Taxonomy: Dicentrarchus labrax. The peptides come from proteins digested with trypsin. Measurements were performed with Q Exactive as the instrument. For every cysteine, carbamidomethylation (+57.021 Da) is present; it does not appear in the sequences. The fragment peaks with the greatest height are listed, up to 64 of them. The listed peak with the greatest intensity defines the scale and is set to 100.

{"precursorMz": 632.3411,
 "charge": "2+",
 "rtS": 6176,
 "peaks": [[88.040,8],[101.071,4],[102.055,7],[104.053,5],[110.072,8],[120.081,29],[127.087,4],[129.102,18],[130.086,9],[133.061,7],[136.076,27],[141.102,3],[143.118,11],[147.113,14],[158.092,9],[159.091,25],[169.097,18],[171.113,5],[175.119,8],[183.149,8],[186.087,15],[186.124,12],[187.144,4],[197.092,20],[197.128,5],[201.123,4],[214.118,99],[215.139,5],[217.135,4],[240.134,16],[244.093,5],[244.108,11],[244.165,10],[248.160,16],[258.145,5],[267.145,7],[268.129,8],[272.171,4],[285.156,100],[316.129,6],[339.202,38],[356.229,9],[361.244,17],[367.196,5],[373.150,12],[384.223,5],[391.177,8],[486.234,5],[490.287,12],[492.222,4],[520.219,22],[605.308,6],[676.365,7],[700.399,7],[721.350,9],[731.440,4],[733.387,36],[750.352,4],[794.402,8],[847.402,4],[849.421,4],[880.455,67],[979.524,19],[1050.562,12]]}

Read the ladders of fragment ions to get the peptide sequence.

The precursor sits at m/z 632.3411 with charge 2+, so the neutral mass is 1262.668 Da.

The y ladder begins at 19.018 (water plus a proton) and is read from the C-terminus:
y1 147.113: +128.095 = K
y2 248.160: +101.047 = T
y3 361.244: +113.084 = L/I
y4 490.287: +129.043 = E
y5 676.365: +186.078 = W
y6 733.387: +57.022 = G
y7 880.455: +147.068 = F
y8 979.524: +99.069 = V
y9 1050.562: +71.038 = A
Spacing between the final y ion and MH+: 213.11 = tentatively G + R, or N + V, order unknown

With a proton (1.007) as the starting point, the b ladder from the N-terminus reads:
b2 214.118: +213.111 = tentatively G + R, or N + V, order unknown
b3 285.156: +71.038 = A
b4 384.223: +99.067 = V

Putting the steps together: {213.111}AVFGWELTK. This is not a full sequence. L = Leu or Ile.

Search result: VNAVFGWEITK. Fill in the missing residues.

213.111 = VN (calculated 213.111)
Peptide mass: 1262.666 Da (calculated).

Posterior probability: 0.99
Interpreted peaks:
imm. E 102.055
imm. F 120.081
y1-H2O 129.102
y1-NH3 130.086
internal-AV-CO 143.118
y1 147.113
internal-NA-CO 158.092
imm. W 159.091
internal-AV 171.113
internal-NA 186.087
a2 186.124
internal-IT-CO 187.144
b2-NH3 197.092
internal-IT-H2O 197.128
b2 214.118
internal-IT 215.139
internal-GW 244.108
y2 248.160
b3-H2O 267.145
b3-NH3 268.129
b3 285.156
internal-WE 316.129
a4 356.229
y3 361.244
y6^2 367.196
internal-GWE 373.150
b4 384.223
internal-FGW 391.177
internal-GWEI 486.234
y4 490.287
internal-FGWE 520.219
y5 676.365
y6 733.387
y7 880.455
y8 979.524
y9 1050.562